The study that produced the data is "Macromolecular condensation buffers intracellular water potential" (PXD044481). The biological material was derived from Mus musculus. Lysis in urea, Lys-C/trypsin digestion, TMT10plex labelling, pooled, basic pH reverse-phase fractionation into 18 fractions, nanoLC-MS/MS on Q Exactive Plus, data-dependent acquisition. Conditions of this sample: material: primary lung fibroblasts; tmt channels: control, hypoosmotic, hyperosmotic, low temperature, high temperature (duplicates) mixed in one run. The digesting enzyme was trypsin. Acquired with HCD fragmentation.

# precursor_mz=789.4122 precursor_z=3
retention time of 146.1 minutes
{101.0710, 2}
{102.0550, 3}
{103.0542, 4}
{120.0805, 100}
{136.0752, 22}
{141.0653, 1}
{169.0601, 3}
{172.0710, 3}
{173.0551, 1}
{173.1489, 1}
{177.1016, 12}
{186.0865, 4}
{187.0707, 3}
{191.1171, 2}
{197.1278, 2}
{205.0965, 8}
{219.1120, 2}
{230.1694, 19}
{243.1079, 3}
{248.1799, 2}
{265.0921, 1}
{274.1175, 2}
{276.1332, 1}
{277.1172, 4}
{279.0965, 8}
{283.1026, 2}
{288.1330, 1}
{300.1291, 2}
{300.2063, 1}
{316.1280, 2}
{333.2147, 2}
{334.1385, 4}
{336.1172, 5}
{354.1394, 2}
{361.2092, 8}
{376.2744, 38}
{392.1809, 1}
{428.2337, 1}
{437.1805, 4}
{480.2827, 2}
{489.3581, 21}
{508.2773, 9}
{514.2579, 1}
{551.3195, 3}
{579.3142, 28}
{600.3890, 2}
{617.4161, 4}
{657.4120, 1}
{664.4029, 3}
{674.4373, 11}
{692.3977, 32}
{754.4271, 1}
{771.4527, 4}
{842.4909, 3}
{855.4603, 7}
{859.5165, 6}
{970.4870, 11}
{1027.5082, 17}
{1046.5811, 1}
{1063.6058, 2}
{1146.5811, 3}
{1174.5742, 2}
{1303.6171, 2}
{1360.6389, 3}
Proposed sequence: [TMT6plex]-MFAIYDGFEGFANGQIK[TMT6plex] [near certain, 99%]
PTMs: a TMT 6/10/11-plex tag on the N-terminus and a TMT 6/10/11-plex tag on K17; Precursor error: -1.5 ppm; Intensity explained: 94%; Protein: ATP-dependent 6-phosphofructokinase, platelet type (Pfkp, Q9WUA3); Protein positions: 442-458; Measured neutral mass: 2365.215 Da; Order not shown by the fragments: A12-N13
Explained peaks:
mz,ion
376.2744,y1
489.3581,y2
617.4161,y3
674.4373,y4
859.5165,y6
1063.6058,y8
361.2092,b1
508.2773,b2
579.3142,b3
692.3977,b4
855.4603,b5
970.4870,b6
1027.5082,b7
1174.5742,b8
1303.6171,b9
1360.6389,b10
600.3890,y3-NH3
657.4120,y4-NH3
771.4527,y5-NH3
842.4909,y6-NH3
1046.5811,y8-NH3
333.2147,a1
480.2827,a2
551.3195,a3
664.4029,a4
1146.5811,a8
169.0601,internal EG-H2O
172.0710,internal NG
173.0551,internal DG
177.1016,internal GF-CO
186.0865,internal AN
187.0707,internal EG
191.1171,internal FA-CO
205.0965,internal GF
219.1120,internal FA
243.1079,internal ANG
276.1332,internal GFA
277.1172,internal FE
279.0965,internal YD
300.1291,internal NGQ
316.1280,internal GFE-H2O
334.1385,internal GFE
336.1172,internal YDG
392.1809,internal IYD
101.0710,imm Q
102.0550,imm E
120.0805,imm F
136.0752,imm Y
230.1694,intact tag